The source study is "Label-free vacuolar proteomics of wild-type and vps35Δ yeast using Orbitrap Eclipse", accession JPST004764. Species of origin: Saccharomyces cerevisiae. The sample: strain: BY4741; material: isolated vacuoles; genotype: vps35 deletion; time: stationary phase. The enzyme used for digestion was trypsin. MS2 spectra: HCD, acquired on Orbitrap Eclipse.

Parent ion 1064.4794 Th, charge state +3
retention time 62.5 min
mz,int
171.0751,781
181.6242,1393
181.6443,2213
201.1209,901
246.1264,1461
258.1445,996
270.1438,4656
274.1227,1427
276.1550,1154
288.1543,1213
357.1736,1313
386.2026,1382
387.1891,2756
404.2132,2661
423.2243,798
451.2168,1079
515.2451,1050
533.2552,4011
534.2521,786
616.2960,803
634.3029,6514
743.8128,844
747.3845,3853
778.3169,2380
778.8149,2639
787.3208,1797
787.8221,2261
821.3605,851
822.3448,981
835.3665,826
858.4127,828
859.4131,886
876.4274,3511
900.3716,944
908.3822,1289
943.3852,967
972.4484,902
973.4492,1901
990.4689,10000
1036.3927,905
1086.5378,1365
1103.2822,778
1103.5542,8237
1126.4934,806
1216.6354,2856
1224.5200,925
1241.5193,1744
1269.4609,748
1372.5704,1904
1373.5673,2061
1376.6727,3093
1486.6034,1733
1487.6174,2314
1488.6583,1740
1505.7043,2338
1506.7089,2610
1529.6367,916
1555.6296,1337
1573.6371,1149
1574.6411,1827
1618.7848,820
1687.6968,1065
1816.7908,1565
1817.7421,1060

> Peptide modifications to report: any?
Yes, the following: carbamidomethylation on C16.

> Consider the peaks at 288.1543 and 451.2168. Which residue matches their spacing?
The two peaks differ by 163.0625; this matches tyrosine (Y), residue mass 163.0633.

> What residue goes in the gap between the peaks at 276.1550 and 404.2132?
The peaks are 128.0582 apart, matching glutamine (Q) with residue mass 128.0586.

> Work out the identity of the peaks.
{"y2 +EK": 276.16, "y3 +Q": 404.21, "y4 +E": 533.26, "y5 +T": 634.30, "y6 +L": 747.38, "y7 +E": 876.43, "y8 +N": 990.47, "y9 +L": 1103.55, "y10 +L": 1216.64, "y11 +C[Carbamidomethyl]": 1376.67, "y12 +E": 1505.70, "y13 +L": 1618.78, "b3 +STV": 288.15, "b4 +Y": 451.22, "b9": 1126.49, "b10 +D": 1241.52, "b11 +M": 1372.57, "b12 +N": 1486.60, "b12(2+)": 743.81, "b13 +S": 1573.64, "b13(2+)": 787.32, "b15(2+) +LE": 908.38, "y2-18": 258.14, "y3-18": 386.20, "y3-17": 387.19, "y4-18": 515.25, "y5-18": 616.30, "y7-18": 858.41, "y8-17": 973.45, "y9-17": 1086.54, "b2-18": 171.08, "b3-18": 270.14, "b13-18": 1555.63, "b13-18(2+)": 778.32, "b13-17(2+)": 778.81, "a4": 423.22, "internal TV": 201.12, "internal C[Carbamidomethyl]L-28": 246.13, "internal C[Carbamidomethyl]L": 274.12, "internal LNE": 357.17, "b13(2+) iso1": 787.82, "y7-18 iso1": 859.41, "b11 iso1": 1373.57, "b12 iso1": 1487.62, "y12 iso1": 1506.71, "b13 iso1": 1574.64}

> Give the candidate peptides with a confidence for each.
STVYYFNHNDMNSLEC[Carbamidomethyl]LLNELTEQEK
Reliability: confident, 99%
Alternatives: none

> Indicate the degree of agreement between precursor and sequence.
Theoretical m/z 1064.4814; mass error -1.9 ppm.